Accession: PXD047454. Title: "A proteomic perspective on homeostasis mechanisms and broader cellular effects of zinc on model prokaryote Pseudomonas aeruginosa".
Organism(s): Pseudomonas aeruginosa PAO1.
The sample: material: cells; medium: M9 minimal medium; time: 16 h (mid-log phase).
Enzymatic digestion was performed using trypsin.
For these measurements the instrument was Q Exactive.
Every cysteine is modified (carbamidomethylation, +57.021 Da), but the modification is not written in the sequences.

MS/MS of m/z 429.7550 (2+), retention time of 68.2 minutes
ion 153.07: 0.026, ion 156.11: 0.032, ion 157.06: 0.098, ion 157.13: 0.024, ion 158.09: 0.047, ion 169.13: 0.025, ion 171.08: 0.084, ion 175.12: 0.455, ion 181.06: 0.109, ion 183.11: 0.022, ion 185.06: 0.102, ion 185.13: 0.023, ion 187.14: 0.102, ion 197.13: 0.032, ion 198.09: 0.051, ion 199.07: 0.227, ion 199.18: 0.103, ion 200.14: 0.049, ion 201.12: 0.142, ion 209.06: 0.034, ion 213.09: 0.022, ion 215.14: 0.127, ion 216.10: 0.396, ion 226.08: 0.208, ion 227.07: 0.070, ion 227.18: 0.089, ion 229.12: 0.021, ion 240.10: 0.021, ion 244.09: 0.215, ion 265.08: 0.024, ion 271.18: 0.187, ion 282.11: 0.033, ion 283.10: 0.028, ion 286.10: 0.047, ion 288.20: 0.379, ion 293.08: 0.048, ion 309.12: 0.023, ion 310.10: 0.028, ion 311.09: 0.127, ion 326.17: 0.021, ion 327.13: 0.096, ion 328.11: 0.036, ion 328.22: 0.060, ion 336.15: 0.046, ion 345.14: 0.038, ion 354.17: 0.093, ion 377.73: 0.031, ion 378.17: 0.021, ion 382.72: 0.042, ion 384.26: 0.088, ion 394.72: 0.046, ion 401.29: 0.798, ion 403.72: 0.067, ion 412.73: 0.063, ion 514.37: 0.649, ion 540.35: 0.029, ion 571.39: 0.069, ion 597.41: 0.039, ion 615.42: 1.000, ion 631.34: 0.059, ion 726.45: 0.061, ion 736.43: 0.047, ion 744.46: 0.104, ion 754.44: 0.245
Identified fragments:
y1-NH3 158.09
y1 175.12
internal-TI-CO 187.14
internal-TI-H2O 197.13
internal-II-CO 199.18
internal-TI 215.14
a2 216.10
b2-H2O 226.08
b2-NH3 227.07
internal-II 227.18
b2 244.09
y2-NH3 271.18
y2 288.20
b3-H2O 327.13
b3-NH3 328.11
internal-TII 328.22
b3 345.14
y3-NH3 384.26
y3 401.29
y4 514.37
y5-H2O 597.41
y5 615.42
y6-H2O 726.45
y6 744.46
Putative IDs: {"NETIILR": 0.99}
Modified residues: none
Precursor mass error: -1.9 ppm
Share of listed intensity explained: 70%
Backbone bonds with an ion: 6 of 6
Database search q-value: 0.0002
Organism: Pseudomonas aeruginosa
Precursor neutral mass: 857.495 Da